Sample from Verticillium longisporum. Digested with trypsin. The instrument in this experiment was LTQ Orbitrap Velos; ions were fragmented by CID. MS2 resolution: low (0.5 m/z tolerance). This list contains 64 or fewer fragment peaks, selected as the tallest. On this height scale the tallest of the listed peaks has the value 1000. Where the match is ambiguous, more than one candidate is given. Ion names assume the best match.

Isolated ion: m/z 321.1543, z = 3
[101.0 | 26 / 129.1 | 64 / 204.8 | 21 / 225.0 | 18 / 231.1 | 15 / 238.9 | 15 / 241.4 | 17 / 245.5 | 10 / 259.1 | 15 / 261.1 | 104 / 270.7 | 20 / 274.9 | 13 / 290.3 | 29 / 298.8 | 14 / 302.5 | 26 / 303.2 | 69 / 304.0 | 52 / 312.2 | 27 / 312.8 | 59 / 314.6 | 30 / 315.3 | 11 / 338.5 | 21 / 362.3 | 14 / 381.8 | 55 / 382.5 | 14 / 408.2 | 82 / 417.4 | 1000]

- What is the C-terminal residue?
  Lysine [K].

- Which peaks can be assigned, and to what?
  * 101.0 = a2
* 338.5 = y6++
* 381.8 = y7++
* 408.2 = b9++ or y8-H2O++
* 417.4 = y8++

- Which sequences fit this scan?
  GAASGHGNYK
Probability: 0.99
Alternatives: -

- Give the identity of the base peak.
  The peak at m/z 417.4 is y8++: the last 8 residues (ASGHGNYK), charge 2+.